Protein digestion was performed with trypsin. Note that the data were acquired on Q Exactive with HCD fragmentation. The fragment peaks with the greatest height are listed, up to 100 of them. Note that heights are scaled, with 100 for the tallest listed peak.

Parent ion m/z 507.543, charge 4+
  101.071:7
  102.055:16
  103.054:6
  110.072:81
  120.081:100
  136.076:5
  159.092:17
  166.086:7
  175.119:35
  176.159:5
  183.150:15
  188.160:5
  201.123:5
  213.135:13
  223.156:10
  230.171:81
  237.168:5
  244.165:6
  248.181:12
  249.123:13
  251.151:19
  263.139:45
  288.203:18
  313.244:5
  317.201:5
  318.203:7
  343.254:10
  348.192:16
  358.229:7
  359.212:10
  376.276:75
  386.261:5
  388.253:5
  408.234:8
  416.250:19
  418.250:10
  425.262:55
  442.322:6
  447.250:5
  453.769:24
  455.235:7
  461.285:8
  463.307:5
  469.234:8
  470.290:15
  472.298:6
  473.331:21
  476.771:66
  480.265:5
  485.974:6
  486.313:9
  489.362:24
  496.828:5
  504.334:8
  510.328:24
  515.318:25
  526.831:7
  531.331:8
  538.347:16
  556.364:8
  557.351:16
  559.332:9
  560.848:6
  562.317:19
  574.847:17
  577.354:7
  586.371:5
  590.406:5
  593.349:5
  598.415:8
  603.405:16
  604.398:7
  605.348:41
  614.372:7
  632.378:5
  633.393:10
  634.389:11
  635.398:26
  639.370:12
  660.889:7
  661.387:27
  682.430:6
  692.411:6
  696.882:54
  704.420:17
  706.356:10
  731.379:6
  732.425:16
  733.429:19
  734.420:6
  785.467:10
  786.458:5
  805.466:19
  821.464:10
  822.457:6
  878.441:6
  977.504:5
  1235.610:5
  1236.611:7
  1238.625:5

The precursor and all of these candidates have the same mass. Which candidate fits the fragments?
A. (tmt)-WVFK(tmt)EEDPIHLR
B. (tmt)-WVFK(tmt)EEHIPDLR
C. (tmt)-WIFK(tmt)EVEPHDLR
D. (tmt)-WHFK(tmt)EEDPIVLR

Option: A; peptide: (tmt)-WVFK(tmt)EEDPIHLR.

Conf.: 0.99
What each peak is: imm. F at 120.081, cleaved tag at 230.171, imm. H at 110.072, y3 at 425.262, b7++ at 696.882, y1 at 175.119, y5 at 635.398, b2 at 515.318, b4++ at 510.328, b1 at 416.250, y2 at 288.203, imm. W at 159.092, b5++ at 574.847, imm. E at 102.055, y4 at 538.347, y3++ at 213.135, b6++ at 639.370, a3 at 634.389, internal PIHL at 461.285, y3-NH3 at 408.234, y5++ at 318.203, internal VFK(tmt) at 604.398, internal K(tmt)EED at 731.379, a1 at 388.253